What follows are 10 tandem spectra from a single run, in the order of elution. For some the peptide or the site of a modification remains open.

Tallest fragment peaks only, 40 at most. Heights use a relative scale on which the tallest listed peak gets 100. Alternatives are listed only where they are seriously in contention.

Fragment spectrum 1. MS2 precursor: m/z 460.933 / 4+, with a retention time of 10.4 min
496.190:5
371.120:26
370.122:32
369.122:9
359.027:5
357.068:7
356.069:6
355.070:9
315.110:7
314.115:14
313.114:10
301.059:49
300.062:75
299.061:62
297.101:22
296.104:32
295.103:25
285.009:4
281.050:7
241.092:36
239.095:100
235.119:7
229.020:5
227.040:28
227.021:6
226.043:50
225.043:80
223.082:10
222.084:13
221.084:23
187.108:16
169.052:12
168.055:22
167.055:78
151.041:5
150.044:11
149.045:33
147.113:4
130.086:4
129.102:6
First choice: unidentified

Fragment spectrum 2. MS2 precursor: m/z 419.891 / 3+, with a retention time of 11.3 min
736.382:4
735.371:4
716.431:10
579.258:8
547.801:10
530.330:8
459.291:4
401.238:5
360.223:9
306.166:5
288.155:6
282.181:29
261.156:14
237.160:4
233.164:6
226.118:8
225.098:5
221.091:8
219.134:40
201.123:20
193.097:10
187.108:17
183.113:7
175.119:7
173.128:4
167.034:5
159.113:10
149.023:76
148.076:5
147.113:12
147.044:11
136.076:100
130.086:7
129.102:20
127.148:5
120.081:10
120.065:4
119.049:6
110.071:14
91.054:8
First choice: YGPSHSVAVVNK (0.99)
Elemental formula: C56H88N16O17
Interpreted peaks:
147.11 → y1
261.16 → y2
360.22 → y3
459.29 → y4
530.33 → y5
716.43 → y7
547.80 → y11++
221.09 → b2
129.10 → y1-H2O
130.09 → y1-NH3
193.10 → a2
110.07 → H immonium
136.08 → Y immonium

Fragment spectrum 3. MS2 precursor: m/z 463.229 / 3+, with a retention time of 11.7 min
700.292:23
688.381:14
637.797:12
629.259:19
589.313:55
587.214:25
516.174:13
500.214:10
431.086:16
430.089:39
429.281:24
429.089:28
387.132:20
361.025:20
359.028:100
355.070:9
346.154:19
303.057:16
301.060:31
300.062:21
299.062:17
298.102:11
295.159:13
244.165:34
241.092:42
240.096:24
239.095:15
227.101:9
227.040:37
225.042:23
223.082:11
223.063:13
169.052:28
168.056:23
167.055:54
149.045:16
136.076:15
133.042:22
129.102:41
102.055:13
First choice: (+42.01)-NDSRNGLWQQK (0.60)
Interpreted peaks:
589.31 → y4
295.16 → y4++
629.26 → b5
129.10 → y1-H2O

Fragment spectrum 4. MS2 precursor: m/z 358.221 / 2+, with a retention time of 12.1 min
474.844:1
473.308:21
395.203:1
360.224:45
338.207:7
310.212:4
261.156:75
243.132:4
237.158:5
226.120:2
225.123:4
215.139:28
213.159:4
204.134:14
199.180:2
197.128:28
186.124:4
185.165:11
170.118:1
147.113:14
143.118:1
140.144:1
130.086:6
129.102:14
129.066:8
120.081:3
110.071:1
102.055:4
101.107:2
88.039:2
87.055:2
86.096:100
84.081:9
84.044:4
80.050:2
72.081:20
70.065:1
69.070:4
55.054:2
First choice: EIIVGGK (0.99)
Elemental formula: C32H58N8O10
Interpreted peaks:
147.11 → y1
204.13 → y2
261.16 → y3
360.22 → y4
473.31 → y5
237.16 → y5++
243.13 → b2
129.10 → y1-H2O
130.09 → y1-NH3
186.12 → y2-H2O
225.12 → b2-H2O
338.21 → b3-H2O
102.06 → a1
215.14 → a2
185.17 → int(IV-CO)
213.16 → int(IV)
72.08 → V immonium
84.04 → E-H2O immonium
84.08 → K-NH3 immonium
86.10 → L/I immonium
101.11 → K immonium

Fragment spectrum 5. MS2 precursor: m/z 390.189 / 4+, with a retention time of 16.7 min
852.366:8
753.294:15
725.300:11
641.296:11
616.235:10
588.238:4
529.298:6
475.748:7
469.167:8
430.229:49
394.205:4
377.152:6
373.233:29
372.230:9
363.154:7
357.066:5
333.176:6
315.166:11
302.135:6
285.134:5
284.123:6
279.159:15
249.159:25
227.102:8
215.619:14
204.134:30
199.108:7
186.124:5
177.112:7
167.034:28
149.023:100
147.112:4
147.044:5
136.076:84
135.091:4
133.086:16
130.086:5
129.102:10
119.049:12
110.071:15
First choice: YIDSEHFHVPEGK (0.99)
Elemental formula: C71H100N18O22
Interpreted peaks:
147.11 → y1
204.13 → y2
333.18 → y3
430.23 → y4
215.62 → y4++
529.30 → y5
475.75 → y8++
641.30 → y11++
129.10 → y1-H2O
130.09 → y1-NH3
186.12 → y2-H2O
315.17 → y3-H2O
249.16 → a2
199.11 → int(PE-CO)
227.10 → int(PE)
284.12 → int(PEG)
285.13 → int(HF)
469.17 → int(DSEH)
110.07 → H immonium
136.08 → Y immonium

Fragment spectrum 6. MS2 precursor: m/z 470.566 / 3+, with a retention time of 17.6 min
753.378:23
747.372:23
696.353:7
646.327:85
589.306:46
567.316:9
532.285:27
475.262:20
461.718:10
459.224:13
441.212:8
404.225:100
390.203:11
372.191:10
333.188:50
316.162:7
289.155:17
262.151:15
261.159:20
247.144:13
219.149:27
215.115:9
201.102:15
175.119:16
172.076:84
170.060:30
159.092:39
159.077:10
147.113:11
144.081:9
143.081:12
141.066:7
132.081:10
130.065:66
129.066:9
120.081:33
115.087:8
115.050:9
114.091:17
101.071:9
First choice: FLDRNKMEDNK (0.50)
Interpreted peaks:
147.11 → y1
261.16 → b2
532.29 → b4
646.33 → b5
120.08 → F immonium

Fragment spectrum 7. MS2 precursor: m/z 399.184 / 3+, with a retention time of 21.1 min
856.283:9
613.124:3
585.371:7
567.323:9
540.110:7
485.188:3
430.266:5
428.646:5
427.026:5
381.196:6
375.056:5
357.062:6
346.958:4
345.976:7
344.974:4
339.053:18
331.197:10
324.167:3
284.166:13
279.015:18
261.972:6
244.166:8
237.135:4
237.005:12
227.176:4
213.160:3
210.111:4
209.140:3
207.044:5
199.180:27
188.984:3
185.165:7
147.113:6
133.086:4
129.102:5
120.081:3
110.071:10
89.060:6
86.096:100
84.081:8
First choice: unidentified

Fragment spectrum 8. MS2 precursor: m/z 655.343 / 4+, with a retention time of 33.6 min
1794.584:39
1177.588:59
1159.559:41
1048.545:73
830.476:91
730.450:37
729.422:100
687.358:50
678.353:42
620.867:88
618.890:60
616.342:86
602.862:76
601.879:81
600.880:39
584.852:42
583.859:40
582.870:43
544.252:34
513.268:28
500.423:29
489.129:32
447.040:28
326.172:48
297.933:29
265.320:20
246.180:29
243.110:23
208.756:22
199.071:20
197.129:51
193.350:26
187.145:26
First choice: GASFAVEGATLLGAPVESMTLNQQVK (0.90)
Elemental formula: C114H188N30O38S
Interpreted peaks:
246.18 → y2
616.34 → y5
729.42 → y6
830.48 → y7
1048.55 → y9
1177.59 → y10
687.36 → y12++
678.35 → y12-H2O++
326.17 → int(PVE)

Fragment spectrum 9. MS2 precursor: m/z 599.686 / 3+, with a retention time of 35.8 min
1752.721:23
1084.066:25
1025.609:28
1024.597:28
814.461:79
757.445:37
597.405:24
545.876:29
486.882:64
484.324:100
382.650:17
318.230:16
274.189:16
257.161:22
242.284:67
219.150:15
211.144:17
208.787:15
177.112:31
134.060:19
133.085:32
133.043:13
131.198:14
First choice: FVIQTLAPLGC(+57.02)LPIVR (0.90)
Elemental formula: C84H141N21O20S
Interpreted peaks:
274.19 → y2
484.32 → y4
597.41 → y5
757.45 → y6
814.46 → y7
1024.60 → y9
257.16 → y2-NH3
219.15 → a2
211.14 → int(PL)
133.04 → C(cam) immonium
1025.61 → y9 isotope

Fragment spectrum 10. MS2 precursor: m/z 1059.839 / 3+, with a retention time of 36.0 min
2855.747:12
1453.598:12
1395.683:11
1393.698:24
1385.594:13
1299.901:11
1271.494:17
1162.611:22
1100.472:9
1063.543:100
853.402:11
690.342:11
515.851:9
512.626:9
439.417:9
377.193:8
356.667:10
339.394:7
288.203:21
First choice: AMDEAMHDGVDVLSISLGSSVPLYGETDIR (0.60)
Interpreted peaks:
288.20 → y2
690.34 → y6
853.40 → y7
1063.54 → y9
1162.61 → y10
1393.70 → y13
1271.49 → b12
1453.60 → b14-H2O

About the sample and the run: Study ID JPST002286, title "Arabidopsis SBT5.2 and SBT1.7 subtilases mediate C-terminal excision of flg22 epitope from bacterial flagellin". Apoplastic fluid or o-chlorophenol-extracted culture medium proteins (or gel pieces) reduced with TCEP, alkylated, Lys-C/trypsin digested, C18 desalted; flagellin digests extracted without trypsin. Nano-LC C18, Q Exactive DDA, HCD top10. Recorded for this sample: organism: Arabidopsis thaliana; strain: Columbia; material: native 2D gel piece of submerged culture medium; genotype: wild type; medium: B5 liquid medium with 1% sucrose; extract: in-gel Lys-C/trypsin digest. Proteolytic enzyme: trypsin. Measured on Q Exactive (HCD).